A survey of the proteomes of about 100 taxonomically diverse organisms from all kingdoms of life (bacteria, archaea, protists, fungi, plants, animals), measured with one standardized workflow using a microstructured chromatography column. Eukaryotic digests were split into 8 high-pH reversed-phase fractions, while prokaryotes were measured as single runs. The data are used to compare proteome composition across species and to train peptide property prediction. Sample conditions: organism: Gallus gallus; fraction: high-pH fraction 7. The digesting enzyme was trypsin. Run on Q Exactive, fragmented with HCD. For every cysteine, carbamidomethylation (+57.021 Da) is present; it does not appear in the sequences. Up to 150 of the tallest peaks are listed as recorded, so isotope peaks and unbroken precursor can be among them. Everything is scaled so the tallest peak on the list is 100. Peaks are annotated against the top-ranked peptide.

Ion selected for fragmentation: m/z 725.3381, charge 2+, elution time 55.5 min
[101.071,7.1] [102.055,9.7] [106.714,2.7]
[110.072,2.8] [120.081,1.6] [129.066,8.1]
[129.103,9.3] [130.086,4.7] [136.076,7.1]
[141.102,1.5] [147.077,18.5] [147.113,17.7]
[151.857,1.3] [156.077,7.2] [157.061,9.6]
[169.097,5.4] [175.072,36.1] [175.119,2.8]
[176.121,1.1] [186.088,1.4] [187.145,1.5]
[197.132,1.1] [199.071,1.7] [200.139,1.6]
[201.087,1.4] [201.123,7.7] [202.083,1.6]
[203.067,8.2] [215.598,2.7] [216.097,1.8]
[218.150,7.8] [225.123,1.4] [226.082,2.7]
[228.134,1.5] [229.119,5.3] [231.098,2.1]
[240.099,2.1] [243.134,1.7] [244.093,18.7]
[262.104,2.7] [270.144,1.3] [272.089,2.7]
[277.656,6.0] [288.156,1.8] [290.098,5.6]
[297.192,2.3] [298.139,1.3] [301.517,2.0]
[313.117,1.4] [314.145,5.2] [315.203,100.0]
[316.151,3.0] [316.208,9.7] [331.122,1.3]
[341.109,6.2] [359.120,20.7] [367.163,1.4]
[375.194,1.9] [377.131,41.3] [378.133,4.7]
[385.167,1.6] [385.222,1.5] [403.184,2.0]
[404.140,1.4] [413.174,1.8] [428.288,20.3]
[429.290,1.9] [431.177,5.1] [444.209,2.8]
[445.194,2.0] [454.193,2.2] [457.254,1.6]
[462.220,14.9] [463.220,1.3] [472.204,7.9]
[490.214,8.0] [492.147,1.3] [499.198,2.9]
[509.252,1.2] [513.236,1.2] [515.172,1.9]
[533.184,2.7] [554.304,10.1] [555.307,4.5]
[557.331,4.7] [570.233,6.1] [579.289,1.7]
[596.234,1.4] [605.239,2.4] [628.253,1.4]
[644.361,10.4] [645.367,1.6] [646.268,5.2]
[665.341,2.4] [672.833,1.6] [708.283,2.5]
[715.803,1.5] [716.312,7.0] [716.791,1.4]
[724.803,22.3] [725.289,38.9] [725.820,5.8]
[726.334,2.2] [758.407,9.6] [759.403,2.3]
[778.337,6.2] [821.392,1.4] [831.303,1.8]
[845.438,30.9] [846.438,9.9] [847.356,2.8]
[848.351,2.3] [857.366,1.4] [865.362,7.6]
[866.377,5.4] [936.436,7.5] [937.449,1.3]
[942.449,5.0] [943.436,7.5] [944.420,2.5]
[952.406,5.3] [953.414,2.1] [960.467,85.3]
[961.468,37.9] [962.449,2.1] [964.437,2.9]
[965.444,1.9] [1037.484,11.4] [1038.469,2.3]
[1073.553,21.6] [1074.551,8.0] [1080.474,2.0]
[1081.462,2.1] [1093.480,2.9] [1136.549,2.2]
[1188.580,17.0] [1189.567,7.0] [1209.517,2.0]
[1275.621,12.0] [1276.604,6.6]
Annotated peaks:
ion	m/z
immonium E	102.055
y1-H2O	129.103
y1-NH3	130.086
internal PA-CO	141.102
a2	147.077
y1	147.113
b2-H2O	157.061
internal PA	169.097
b2	175.072
y2-H2O	200.139
y2-NH3	201.123
internal SN	202.083
internal SD	203.067
y2	218.150
internal EL-H2O	225.123
internal DI	229.119
internal EL	243.134
b3-H2O	244.093
b3	262.104
internal SSD-H2O	272.089
internal SSD	290.098
y3-H2O	297.192
internal SDI-H2O	298.139
y3	315.203
internal SDI	316.151
y3 isotope	316.208
b4-H2O	359.120
b4	377.131
b4 isotope	378.133
internal SSDI	403.184
internal DSNS	404.140
y4	428.288
y4 isotope	429.290
internal SDID	431.177
internal NSEL	444.209
a5	462.220
a5 isotope	463.220
b5-H2O	472.204
b5	490.214
y5	557.331
b6	605.239
y6	644.361
y6 isotope	645.367
y7	758.407
y8	845.438
y8 isotope	846.438
y9-H2O	942.449
y9-NH3	943.436
y9	960.467
y9 isotope	961.468
y10	1073.553
y10 isotope	1074.551
y11	1188.580
ID: SSSDIDSNSELPAK
Probability: 0.99
Mods: none; Mass error: -1.0 ppm; Matched intensity: 67%; Cleavages seen: 12 of 13; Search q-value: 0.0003; Residues the ladder does not order: none